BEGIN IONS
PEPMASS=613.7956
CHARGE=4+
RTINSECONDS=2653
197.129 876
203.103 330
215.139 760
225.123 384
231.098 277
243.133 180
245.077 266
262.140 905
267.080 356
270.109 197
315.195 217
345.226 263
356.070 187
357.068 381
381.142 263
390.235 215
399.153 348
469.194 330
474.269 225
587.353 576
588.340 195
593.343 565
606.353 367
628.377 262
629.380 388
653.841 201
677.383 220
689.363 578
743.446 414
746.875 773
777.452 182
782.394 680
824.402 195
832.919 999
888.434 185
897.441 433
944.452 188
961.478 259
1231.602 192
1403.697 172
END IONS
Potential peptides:
1) ELEDATETADAMNREVSSLKN[Deamidated]K - 90%
Modifications: deamidation on N21
Chemical formula: C99H166N28O42S
Monoisotopic mass: 2451.1435 Da
Error: +4.0 ppm
Bonds covered: 10 of 21
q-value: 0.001
Taxon: Mus musculus
Measured neutral mass: 2451.153 Da
Residues whose order the peaks leave open: E1-L2, E3-T6, M12-V16, S17-L19, N21-K22
Labelled peaks:
mz,ion
203.103,internal-TE-CO
215.139,a_2
225.123,b_2-H2O
231.098,internal-TE
243.133,b_2
245.077,internal-ED
262.140,y_2
390.235,y_3
469.194,b_4-H2O
653.841,y_11++
677.383,y_6
689.363,y_12++
746.875,y_13++
782.394,y_14++
824.402,y_15-NH3++
832.919,y_15++
888.434,y_16-H2O++
897.441,y_16++

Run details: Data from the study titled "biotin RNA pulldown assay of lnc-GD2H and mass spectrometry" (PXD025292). The material is from Mus musculus. Biotinylated lnc-GD2H RNA pulldown from C2C12 protein extract with streptavidin magnetic beads; SDS-PAGE, Coomassie-stained differential band excised, in-gel digestion; LC-MS/MS on Q Exactive; UniProt search. Sample details: strain: C2C12; material: myoblast cell protein extract; treatment: biotinylated lnc-GD2H RNA pulldown; extract: streptavidin RNA pulldown, excised gel band. Proteolysis was carried out with trypsin. Measurements were performed with Q Exactive as the instrument.